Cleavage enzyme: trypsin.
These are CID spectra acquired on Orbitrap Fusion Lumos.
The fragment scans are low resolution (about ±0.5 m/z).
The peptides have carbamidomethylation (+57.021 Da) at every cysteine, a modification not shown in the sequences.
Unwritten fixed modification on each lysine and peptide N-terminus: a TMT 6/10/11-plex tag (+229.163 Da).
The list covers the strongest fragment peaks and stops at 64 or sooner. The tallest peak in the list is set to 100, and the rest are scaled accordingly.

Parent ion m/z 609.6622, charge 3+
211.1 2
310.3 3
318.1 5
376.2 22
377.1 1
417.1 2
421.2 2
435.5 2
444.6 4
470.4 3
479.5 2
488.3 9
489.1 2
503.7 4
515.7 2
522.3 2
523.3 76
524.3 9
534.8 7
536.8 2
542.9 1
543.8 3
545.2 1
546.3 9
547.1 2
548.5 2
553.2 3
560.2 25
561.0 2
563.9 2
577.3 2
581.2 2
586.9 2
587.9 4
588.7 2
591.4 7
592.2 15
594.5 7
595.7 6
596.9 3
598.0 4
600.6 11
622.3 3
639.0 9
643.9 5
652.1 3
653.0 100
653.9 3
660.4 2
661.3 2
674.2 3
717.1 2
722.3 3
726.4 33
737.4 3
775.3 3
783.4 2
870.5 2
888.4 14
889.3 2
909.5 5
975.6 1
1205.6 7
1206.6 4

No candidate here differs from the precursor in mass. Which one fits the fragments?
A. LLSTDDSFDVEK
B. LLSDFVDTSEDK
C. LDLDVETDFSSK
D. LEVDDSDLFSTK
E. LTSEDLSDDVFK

LTSEDLSDDVFK, labeled E. Ion types: b and y; matched: 5 for A, 3 for B, 1 for C, 4 for D and 11 for E.

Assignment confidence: near certain
Ion assignments:
376.2 y1
377.1 y1 iso1
470.4 y6++
488.3 b7++
523.3 y2
524.3 y2 iso1
536.8 b8-H2O++
546.3 b8++
622.3 y3
643.9 b10-H2O++
653.0 b10++
660.4 b4
726.4 b11++
737.4 y4
775.3 b5
870.5 b6-H2O
888.4 b6
889.3 b6 iso1
1205.6 b9
1206.6 b9 iso1